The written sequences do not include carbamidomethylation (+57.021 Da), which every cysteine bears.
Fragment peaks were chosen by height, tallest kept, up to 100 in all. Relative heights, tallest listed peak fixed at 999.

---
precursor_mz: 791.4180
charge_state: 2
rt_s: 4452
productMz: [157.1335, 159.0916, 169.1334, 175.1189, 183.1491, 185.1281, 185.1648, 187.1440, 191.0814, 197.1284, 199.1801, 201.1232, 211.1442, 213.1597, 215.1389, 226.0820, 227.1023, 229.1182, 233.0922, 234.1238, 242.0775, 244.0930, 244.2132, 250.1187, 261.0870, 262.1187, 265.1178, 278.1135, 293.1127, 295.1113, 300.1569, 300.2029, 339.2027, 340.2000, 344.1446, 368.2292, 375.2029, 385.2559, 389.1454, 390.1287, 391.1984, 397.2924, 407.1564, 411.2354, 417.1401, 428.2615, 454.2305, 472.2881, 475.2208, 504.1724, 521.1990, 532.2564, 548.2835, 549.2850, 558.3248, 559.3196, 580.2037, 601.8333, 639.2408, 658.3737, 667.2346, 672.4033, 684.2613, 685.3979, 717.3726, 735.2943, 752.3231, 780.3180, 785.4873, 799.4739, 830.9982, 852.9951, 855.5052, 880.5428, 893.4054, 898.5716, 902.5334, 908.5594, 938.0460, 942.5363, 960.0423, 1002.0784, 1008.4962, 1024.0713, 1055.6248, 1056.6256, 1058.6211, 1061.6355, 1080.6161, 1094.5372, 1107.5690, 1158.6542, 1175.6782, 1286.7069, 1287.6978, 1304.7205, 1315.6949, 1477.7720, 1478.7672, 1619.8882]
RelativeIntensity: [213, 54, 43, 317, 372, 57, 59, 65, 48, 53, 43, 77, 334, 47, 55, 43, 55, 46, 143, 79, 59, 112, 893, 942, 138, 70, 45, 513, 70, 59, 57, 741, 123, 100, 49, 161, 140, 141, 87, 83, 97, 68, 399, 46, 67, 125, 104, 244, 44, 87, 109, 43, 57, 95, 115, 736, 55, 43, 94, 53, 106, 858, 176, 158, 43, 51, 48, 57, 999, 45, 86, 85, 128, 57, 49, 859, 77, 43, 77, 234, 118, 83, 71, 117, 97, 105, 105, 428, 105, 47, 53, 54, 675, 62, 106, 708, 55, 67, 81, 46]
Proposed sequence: NYENYLLISSPLR
Estimated confidence: 99%
Close rivals: none found
Calculated mass: 1580.8199 Da
Backbone bonds with an ion: 10 of 12
Protein's organism: Entamoeba histolytica
Observed mass: 1580.821 Da
Fragment matches:
175.1189  y1
183.1491  PL-CO internal
201.1232  IS internal
211.1442  PL internal
226.0820  EN-H2O internal
244.0930  EN internal
250.1187  a2
261.0870  b2-NH3
265.1178  YE-CO internal
278.1135  b2
293.1127  YE internal
368.2292  y3-NH3
385.2559  y3
389.1454  b3-H2O
390.1287  b3-NH3
391.1984  NYL internal
407.1564  b3
472.2881  y4
504.1724  b4-NH3
521.1990  b4
559.3196  y5
667.2346  b5-NH3
672.4033  y6
684.2613  b5
780.3180  b6-NH3
785.4873  y7
893.4054  b7-NH3
898.5716  y8
1061.6355  y9
1158.6542  y10-NH3
1175.6782  y10
1286.7069  y11-H2O
1287.6978  y11-NH3
1304.7205  y11

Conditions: Source organism: Entamoeba histolytica HM-1:IMSS. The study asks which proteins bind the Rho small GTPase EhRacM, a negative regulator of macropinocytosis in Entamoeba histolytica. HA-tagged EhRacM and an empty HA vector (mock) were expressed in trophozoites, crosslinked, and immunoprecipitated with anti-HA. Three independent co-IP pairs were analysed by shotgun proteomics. Recorded for this sample: strain: HM-1:IMSS; material: trophozoites; genotype: empty vector (pEhEx-HA mock); treatment: DSP crosslinking; medium: BIS medium; extract: anti-HA co-immunoprecipitation eluate. The digesting enzyme was trypsin. Note that the instrument was Orbitrap Fusion Lumos.